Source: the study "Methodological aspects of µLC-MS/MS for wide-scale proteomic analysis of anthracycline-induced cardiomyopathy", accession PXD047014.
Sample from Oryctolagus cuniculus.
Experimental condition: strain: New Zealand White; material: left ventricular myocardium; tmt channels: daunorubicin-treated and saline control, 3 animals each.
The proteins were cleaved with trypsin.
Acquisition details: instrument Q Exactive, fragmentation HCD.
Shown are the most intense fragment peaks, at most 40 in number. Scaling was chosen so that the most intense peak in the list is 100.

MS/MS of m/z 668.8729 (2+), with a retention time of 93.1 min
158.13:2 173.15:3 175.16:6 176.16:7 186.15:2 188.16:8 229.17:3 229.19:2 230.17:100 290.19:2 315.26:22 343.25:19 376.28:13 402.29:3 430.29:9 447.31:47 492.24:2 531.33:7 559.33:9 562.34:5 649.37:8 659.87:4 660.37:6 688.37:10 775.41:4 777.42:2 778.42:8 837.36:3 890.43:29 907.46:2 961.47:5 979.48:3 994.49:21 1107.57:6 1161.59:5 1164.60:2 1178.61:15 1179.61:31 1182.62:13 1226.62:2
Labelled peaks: [(230.17, "whole tag"), (447.31, "y2"), (890.43, "b6"), (315.26, "a1"), (994.49, "y7"), (343.25, "b1"), (376.28, "y1"), (688.37, "b4"), (430.29, "b2"), (559.33, "b3"), (649.37, "y4"), (778.42, "y5"), (531.33, "a3"), (660.37, "a4"), (562.34, "y3"), (961.47, "b7"), (775.41, "b5"), (659.87, "precursor-18^2"), (402.29, "a2"), (907.46, "y6")]
Top hit: [TMT6plex]-ISEESDAK[TMT6plex] 0.99
Modified residues: a TMT 6/10/11-plex tag on the N-terminus and a TMT 6/10/11-plex tag on K8
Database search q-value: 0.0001
Observed mass: 1335.731 Da
Residues the ladder does not order: none